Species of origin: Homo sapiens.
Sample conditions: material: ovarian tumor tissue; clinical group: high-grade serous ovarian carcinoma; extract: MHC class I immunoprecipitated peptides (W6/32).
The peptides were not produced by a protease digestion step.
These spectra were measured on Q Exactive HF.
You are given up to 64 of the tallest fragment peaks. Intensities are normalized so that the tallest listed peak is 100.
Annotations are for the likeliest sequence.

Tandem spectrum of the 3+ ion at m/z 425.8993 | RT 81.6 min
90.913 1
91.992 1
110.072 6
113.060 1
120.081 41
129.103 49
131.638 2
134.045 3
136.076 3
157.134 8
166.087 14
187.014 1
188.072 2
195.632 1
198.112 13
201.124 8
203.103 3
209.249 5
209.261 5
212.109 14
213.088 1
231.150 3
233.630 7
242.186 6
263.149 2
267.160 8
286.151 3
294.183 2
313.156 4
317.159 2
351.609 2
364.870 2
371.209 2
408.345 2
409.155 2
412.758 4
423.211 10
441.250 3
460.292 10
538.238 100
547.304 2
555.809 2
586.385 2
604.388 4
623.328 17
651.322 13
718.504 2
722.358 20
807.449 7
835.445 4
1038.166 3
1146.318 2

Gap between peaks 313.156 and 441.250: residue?
gap=128.094; residue=lysine (K); residue mass=128.095

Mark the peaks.
166.087 → y1
313.156 → y2
441.250 → y3
286.151 → b2
423.211 → b3
212.109 → b3^2
538.238 → b4
651.322 → b5
722.358 → b6
835.445 → b7
555.809 → b9^2
203.103 → b3-H2O^2
317.159 → b5-H2O^2
623.328 → a5
807.449 → a7
242.186 → internal IK
460.292 → internal AIKF
110.072 → imm H
120.081 → imm F

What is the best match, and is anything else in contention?
REHDIAIKFF (very strong, 99%)